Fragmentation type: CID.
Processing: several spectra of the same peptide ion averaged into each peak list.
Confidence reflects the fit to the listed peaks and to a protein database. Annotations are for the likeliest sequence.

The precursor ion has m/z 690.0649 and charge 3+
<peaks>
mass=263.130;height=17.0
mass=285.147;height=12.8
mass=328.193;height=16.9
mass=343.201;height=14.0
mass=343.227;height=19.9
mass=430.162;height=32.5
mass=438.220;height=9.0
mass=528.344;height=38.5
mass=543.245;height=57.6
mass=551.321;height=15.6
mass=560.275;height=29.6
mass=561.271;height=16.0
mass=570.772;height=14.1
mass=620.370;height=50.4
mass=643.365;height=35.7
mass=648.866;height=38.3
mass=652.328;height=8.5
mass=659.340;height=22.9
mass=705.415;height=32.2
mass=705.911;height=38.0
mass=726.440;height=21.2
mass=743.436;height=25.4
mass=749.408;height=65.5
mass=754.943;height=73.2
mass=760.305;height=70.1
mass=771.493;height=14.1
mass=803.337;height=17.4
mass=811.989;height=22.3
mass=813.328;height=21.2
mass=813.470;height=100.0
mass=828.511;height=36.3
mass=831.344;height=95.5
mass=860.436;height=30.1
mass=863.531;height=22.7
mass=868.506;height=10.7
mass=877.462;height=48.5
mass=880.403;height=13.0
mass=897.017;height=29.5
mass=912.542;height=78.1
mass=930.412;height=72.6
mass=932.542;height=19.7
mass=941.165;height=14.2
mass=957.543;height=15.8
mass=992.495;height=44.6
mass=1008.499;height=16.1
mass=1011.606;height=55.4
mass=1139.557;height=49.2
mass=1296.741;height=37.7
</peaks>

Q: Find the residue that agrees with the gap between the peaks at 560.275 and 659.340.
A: Gap: 99.065 | Match: valine (V) | Residue mass: 99.068

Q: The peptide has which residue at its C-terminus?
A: It is lysine (K).

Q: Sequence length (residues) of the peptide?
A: The peptide has 21 residues.

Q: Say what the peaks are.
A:
y3+: 343.227
y5+: 528.344
y6+: 643.365
y8+: 813.470
y9+: 912.542
y10+: 1011.606
y12++: 620.370
y13+: 1296.741
y13++: 648.866
y14++: 705.415
y15++: 754.943
y17++: 868.506
y18++: 897.017
y19++: 932.542
b6+: 560.275
b7+: 659.340
b5-NH3+: 430.162
b6-NH3+: 543.245
internal-GNI: 285.147
b6+ 13C: 561.271
y14++ 13C: 705.911

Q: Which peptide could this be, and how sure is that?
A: GFAGNIVLGDIVVAVDGKPVK, high, 99%

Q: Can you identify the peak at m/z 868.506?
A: m/z 868.506 is y17++: the last 17 residues (NIVLGDIVVAVDGKPVK), charge 2+.